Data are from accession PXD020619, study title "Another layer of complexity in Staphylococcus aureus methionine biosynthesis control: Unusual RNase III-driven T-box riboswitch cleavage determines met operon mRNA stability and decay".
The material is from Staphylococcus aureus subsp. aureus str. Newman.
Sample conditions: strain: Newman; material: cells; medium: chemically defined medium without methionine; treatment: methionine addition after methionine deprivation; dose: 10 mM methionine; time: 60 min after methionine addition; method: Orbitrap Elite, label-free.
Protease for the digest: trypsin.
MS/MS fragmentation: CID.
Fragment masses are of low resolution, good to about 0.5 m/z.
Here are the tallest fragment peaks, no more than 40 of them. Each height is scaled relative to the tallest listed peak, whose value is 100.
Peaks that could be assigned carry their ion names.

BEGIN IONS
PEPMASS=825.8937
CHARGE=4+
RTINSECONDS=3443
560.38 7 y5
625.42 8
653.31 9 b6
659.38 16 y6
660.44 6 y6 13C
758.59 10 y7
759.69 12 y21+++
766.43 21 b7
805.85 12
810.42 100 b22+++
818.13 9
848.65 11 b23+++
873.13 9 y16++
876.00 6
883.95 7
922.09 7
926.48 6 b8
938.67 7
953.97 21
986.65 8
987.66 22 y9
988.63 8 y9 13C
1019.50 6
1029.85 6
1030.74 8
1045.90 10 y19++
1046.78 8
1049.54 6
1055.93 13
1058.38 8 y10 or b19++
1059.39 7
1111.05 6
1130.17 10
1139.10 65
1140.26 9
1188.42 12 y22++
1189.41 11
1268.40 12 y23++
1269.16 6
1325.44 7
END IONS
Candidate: HGM[+15.9949]TPIIC[+57.0215]VGETDEERESGKANDVVGEQVK, probability 99%
Elemental formula: C135H222N40O52S2
Theoretical neutral mass: 3299.5398 Da
Intensity explained: 53%
Bonds covered: 11 of 29
Organism: Staphylococcus aureus
Residues whose order the peaks leave open: H1-I6, G10-E11, T12-E14, E15-A21, G26-K30